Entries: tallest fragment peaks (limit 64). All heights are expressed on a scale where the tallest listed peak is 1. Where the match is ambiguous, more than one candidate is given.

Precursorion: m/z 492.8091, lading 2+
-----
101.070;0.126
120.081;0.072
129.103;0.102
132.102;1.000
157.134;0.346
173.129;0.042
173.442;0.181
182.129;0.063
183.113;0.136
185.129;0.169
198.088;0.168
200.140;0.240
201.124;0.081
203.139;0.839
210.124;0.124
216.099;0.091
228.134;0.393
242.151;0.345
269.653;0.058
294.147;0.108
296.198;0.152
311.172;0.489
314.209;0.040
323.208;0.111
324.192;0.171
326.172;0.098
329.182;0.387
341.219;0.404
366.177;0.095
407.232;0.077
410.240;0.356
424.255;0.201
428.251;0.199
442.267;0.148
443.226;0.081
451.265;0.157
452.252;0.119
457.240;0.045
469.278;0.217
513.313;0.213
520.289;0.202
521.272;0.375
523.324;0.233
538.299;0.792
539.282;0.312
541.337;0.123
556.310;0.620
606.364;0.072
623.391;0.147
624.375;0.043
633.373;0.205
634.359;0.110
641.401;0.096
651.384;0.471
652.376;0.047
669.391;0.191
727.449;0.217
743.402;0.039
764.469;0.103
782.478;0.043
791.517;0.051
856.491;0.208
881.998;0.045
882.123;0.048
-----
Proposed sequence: QVIQSLIAL (almost certain)
Molecular formula: C45H81N11O13 | Explained intensity: 68% | Observed mass: 983.604 Da
Labelled peaks: 101.07 (a1); 132.10 (y1); 173.13 (int. SL-CO); 183.11 (int. SL-H2O); 185.13 (y2-H2O); 198.09 (int. QS-H2O); 200.14 (a2); 201.12 (int. SL); 203.14 (y2); 210.12 (b2-H2O); 216.10 (int. QS); 228.13 (b2); 242.15 (int. IQ); 296.20 (int. SLI-H2O); 311.17 (int. IQS-H2O); 314.21 (int. SLI); 323.21 (b3-H2O); 324.19 (b3-NH3); 329.18 (int. IQS); 341.22 (b3); 428.25 (int. VIQS); 442.27 (int. IQSL); 451.27 (b4-H2O); 452.25 (b4-NH3); 469.28 (b4); 538.30 (b5-H2O); 539.28 (b5-NH3); 556.31 (b5); 641.40 (a6); 651.38 (b6-H2O); 669.39 (b6); 764.47 (b7-H2O); 782.48 (b7)

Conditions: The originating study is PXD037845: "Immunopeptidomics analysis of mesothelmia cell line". Sample: Homo sapiens. Sample preparation did not include digestion with a protease. Data acquired on Orbitrap Fusion.